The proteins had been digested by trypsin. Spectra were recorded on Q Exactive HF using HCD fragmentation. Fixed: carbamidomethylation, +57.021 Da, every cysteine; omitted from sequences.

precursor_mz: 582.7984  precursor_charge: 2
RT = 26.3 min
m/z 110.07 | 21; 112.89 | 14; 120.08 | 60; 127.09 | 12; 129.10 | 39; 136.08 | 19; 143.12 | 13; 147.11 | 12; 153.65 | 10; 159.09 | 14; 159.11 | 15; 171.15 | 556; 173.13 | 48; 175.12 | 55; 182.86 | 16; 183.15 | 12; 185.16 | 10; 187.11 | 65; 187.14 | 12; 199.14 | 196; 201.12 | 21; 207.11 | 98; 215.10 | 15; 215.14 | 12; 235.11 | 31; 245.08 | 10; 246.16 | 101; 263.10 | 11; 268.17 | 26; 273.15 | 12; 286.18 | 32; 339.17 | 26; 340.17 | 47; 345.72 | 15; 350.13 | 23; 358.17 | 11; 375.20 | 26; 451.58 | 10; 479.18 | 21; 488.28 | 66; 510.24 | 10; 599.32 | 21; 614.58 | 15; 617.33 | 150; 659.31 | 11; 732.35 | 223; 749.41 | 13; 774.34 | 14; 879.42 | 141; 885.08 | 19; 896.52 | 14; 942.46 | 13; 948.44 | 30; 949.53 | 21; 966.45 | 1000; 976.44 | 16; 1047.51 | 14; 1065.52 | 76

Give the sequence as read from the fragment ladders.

The precursor at m/z 582.7984 with charge 2+ has a neutral mass of 1163.582 Da.

y series, read from the C-terminus, beginning at water plus a proton (19.018):
y1 175.12: +156.10 = R
y2 246.16: +71.04 = A
y3 375.20: +129.04 = E
y4 488.28: +113.08 = L/I
y5 617.33: +129.05 = E
y6 732.35: +115.02 = D
y7 879.42: +147.07 = F
y8 966.45: +87.03 = S
y9 1065.52: +99.07 = V
Whole peptide (MH+) minus the last y ion: 99.07 = V

Reading the b ions from the N-terminus, with a proton (1.007) as the start:
b2 199.14: +198.13 = possibly V + V
b3 286.18: +87.04 = S

The peptide in the match is VVSFDELEAR, at 1163.582 Da by calculation. Telling L from I takes more than these masses.

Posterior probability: 0.99
Peak annotations: 175.12: y1+ | 246.16: y2+ | 375.20: y3+ | 488.28: y4+ | 617.33: y5+ | 732.35: y6+ | 879.42: y7+ | 966.45: y8+ | 1065.52: y9+ | 199.14: b2+ | 286.18: b3+ | 599.32: y5-H2O+ | 948.44: y8-H2O+ | 1047.51: y9-H2O+ | 268.17: b3-H2O+ | 659.31: b6-H2O+ | 171.15: a2+ | 159.11: VS-CO internal | 187.11: VS internal | 207.11: SF-CO internal | 235.11: SF internal | 245.08: DE internal | 263.10: FD internal | 350.13: SFD internal | 479.18: SFDE internal | 120.08: immonium F